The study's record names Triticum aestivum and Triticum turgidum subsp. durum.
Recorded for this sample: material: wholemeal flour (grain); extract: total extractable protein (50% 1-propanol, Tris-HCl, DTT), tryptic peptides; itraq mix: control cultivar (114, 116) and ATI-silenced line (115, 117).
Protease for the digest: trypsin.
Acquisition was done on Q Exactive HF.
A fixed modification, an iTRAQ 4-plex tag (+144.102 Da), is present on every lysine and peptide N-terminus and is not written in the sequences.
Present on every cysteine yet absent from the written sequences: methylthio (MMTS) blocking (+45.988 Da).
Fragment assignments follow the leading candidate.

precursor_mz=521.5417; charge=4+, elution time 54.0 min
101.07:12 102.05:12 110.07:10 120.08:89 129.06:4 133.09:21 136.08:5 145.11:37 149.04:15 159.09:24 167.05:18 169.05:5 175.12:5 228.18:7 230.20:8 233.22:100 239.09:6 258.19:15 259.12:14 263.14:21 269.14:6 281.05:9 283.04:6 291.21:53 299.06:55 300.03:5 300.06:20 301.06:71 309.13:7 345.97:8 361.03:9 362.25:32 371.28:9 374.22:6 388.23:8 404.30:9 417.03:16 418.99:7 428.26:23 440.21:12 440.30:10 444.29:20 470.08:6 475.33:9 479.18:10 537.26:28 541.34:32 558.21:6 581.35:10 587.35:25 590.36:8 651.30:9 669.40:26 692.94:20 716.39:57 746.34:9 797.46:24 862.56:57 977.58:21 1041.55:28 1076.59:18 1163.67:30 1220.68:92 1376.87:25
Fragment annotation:
291.21 y1
362.25 y2
475.33 y3
590.36 y4
862.56 y5
977.58 y6
1163.67 y7
1220.68 y8
258.19 b1
371.28 b2
587.35 b4
716.39 b5
440.30 b3-H2O
230.20 a1
102.05 immonium E
120.08 immonium F
159.09 immonium W
145.11 whole tag
Leading candidate: ILSEEFGWDKDLAK 0.99
Modifications: only the fixed ones
Monoisotopic mass: 2082.1363 Da
Share of listed intensity explained: 43%
Cleavages seen: 12 of 13
Neutral mass: 2082.138 Da